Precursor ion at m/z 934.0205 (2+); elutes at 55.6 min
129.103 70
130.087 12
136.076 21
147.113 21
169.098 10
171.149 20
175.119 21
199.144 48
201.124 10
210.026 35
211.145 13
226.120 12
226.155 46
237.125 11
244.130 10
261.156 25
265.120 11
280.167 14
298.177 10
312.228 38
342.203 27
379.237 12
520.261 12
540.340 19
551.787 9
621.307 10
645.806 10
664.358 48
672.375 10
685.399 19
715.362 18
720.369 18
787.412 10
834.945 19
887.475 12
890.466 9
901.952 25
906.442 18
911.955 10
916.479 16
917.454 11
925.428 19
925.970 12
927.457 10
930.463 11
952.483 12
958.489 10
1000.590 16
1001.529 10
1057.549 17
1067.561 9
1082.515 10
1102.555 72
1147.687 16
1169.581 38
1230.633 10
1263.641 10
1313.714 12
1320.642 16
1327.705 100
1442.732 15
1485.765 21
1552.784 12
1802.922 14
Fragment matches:
* 1327.71 = y12
* 1102.56 = y10
* 129.10 = y1-H2O
* 199.14 = b2
* 664.36 = y12++
* 226.16 = PK internal
* 312.23 = b3
* 342.20 = LLD internal
* 261.16 = y2
* 147.11 = y1
* 171.15 = a2
* 540.34 = b5
* 834.95 = y15++
* 906.44 = y8
* 720.37 = y6
* 1147.69 = b11
* 1442.73 = y13
* 130.09 = y1-NH3
* 520.26 = y4
* 201.12 = VT internal
* 621.31 = y5
* 1230.63 = y11
* 244.13 = y2-NH3
* 551.79 = y10++
Putative IDs: {"VVLLDPKPVAN[Deamidated]VTC[Carbamidomethyl]VNK": "confident"}
Chemical formula: C83H143N21O25S
Intensity explained: 55%
Cleavages seen: 12 of 16
Neutral mass: 1866.026 Da

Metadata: Derived from Homo sapiens. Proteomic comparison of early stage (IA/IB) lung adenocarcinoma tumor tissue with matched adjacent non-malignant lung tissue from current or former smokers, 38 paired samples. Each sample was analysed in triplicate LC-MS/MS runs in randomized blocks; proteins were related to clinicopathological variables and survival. Sample conditions: material: lung tissue; clinical group: lung adenocarcinoma tumor; method: nanoLC-MS/MS, Q Exactive Plus, data-dependent, label-free. The protease here was trypsin. Fragment ions were generated by HCD.